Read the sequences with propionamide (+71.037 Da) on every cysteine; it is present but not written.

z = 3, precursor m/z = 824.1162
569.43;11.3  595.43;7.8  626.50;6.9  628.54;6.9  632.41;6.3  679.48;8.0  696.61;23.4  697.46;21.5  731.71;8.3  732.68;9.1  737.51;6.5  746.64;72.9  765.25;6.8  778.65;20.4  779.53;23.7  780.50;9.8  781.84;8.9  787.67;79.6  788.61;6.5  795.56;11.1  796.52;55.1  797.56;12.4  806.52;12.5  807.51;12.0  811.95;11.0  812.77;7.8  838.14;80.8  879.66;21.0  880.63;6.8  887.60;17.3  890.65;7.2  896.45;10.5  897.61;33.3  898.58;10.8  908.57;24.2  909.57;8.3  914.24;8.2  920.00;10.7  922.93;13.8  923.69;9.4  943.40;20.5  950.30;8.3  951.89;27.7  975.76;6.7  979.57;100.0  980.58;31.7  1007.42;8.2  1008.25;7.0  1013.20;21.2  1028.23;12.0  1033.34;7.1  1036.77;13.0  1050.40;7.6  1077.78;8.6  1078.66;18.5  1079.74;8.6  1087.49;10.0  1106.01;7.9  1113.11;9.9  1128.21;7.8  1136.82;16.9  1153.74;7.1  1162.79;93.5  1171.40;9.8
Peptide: VVVTGLGAVTPLGNNVAEFWEGLK
Confidence in the match: near certain, 99%
Modified residues: none; Theoretical neutral mass: 2469.3268 Da; Share of listed intensity explained: 71%; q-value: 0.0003; Residues the ladder does not order: G5-L6, P11-N15, G22-L23
Ions assigned:
b(6) 569.43
b(7) 626.50
y(5) 632.41
b(8)-H2O 679.48
b(16)-H2O 2+ 737.51
b(16) 2+ 746.64
y(14)-H2O 2+ or b(9)-H2O 778.65
y(6) 779.53
y(6) isotope 780.50
y(14) 2+ 787.67
b(9) 796.52
b(9) isotope 797.56
y(15) 2+ 838.14
y(16) 2+ 887.60
b(10) 897.61
b(10) isotope 898.58
y(7) 908.57
y(7) isotope 909.57
b(19) 2+ 920.00
y(18) 2+ 951.89
y(8) 979.57
y(8) isotope 980.58
b(20) 2+ 1013.20
y(20) 2+ 1036.77
b(21) 2+ 1077.78
y(9) 1078.66
y(9) isotope 1079.74
y(21) 2+ 1087.49
y(22) 2+ 1136.82
b(23)-H2O 2+ 1153.74
b(23) 2+ 1162.79

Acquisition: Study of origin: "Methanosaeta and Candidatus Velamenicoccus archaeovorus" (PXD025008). The sample: run type: fraction series; organism: Methanosaeta and Candidatus Velamenicoccus archaeovorus (enrichment culture); material: cells; medium: methanogenic medium with limonene as carbon source; fraction: gel slice 10. Proteolysis was carried out with trypsin. For these measurements the instrument was LTQ Orbitrap Velos and fragmentation was done by CID. Fragment tolerance: 0.5 m/z.